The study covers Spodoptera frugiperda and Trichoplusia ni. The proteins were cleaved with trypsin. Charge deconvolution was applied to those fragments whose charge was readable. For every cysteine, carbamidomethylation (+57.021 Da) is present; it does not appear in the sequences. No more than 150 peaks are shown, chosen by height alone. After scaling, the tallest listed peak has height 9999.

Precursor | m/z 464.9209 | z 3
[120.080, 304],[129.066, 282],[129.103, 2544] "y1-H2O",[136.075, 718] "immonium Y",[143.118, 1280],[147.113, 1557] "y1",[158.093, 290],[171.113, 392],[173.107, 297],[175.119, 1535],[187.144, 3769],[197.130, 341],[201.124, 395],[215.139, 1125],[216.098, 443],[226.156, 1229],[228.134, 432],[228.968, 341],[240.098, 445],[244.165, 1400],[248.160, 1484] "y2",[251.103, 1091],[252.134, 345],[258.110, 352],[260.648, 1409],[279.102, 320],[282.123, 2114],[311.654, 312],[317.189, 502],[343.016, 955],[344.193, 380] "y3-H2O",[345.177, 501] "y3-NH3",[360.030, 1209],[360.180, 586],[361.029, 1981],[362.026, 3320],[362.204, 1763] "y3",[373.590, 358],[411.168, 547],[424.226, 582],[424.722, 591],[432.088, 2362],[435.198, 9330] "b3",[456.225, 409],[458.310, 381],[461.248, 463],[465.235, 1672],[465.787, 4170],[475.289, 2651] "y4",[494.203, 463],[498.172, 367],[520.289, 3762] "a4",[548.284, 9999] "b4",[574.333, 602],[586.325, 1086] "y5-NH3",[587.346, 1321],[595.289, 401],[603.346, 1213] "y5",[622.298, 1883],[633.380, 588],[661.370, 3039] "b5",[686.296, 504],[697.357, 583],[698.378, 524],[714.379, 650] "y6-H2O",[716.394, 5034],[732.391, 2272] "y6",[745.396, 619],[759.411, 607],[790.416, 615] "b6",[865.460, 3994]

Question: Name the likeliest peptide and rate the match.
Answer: YRDIIEQINTK 0.99

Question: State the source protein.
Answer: Zinc finger protein Xfin-like (LOC113504581, A0A7E5WRG6, Trichoplusia ni), residues 576 to 586.

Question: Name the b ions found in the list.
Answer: b3, b4, b5 and b6.

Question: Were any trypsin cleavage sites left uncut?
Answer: 1, located after R2.

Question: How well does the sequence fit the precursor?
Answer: The calculated value is m/z 464.9209, and the resulting error is 0.0 ppm.